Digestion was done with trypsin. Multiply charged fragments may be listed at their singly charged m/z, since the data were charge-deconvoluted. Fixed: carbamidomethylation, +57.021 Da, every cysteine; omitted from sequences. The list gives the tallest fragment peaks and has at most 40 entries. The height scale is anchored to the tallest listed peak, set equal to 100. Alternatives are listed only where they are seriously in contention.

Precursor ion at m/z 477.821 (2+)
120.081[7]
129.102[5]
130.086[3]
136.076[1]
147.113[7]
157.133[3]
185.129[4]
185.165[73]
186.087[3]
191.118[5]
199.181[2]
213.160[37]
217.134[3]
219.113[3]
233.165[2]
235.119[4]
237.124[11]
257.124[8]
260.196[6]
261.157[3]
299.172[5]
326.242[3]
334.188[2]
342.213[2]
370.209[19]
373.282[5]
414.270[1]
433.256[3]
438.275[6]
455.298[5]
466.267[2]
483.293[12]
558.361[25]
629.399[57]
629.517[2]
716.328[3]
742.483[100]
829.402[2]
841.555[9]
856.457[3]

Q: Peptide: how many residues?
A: Residue count: 9.

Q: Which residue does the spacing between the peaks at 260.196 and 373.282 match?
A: The distance between the peaks is 113.086, which fits the residue mass of leucine or isoleucine (L/I), 113.084.

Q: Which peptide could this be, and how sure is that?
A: LVIAGQLIK
Match confidence: 0.99
Other contenders: none close

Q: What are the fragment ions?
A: 129.102 y1-H2O+ | 130.086 y1-NH3+ | 147.113 y1+ | 157.133 internal IA-CO | 185.129 internal IA | 185.165 a2+ | 186.087 internal GQ | 213.160 b2+ | 257.124 internal AGQ | 260.196 y2+ | 299.172 internal GQL | 326.242 b3+ | 370.209 internal IAGQ | 373.282 y3+ | 558.361 y5+ | 629.399 y6+ | 742.483 y7+ | 841.555 y8+

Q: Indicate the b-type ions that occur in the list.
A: b2 and b3.

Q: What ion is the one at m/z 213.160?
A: The ion observed at m/z 213.160 is b2+. It represents the first 2 residues (LV), charge 1+.

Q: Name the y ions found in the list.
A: y1, y2, y3, y5, y6, y7 and y8.